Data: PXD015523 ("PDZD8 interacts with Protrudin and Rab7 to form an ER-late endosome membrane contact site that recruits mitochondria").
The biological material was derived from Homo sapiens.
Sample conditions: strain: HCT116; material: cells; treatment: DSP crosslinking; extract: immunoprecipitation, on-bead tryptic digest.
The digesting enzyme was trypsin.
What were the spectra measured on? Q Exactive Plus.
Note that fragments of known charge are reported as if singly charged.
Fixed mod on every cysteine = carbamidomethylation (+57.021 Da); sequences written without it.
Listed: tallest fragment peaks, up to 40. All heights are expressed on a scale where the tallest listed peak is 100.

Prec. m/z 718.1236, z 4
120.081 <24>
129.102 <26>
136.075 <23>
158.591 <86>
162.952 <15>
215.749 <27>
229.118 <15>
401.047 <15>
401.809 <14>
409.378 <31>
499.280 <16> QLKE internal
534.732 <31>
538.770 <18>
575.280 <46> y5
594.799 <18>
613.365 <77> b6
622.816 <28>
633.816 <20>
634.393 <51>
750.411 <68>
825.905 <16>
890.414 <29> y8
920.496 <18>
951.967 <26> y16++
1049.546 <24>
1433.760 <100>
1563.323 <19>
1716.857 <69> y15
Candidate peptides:
* KGISLNPEQWSQLKEQISDIDDAVR, probability 60%
* other, probability 40%
Observed mass: 2868.465 Da